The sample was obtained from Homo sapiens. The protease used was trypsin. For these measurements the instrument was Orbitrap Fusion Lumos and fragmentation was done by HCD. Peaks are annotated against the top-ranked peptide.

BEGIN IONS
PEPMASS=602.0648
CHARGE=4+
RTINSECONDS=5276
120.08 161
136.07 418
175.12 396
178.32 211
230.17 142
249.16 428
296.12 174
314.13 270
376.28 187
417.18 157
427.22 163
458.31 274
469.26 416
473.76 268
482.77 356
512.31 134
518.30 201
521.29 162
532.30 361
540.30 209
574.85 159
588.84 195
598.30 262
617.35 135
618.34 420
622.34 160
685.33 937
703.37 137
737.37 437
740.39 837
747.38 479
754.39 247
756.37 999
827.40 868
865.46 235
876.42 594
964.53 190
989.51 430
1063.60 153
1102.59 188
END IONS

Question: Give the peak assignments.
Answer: [(175.12, "y1"), (469.26, "y3"), (598.30, "y4"), (685.33, "y5"), (756.37, "y6"), (827.40, "y7"), (865.46, "b6"), (964.53, "b7"), (482.77, "b7²⁺"), (1063.60, "b8"), (532.30, "b8²⁺"), (588.84, "b9²⁺"), (617.35, "b10²⁺"), (740.39, "b12²⁺"), (473.76, "b7-H2O²⁺"), (417.18, "internal IGMD"), (120.08, "immonium F"), (136.07, "immonium Y"), (230.17, "intact tag")]

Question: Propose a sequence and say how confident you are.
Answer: AGYTDK(tmt)VVIGMDVAASEFFR
Posterior probability: 0.99

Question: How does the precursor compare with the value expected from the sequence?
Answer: Calculated m/z: 602.0648; error: +0.1 ppm.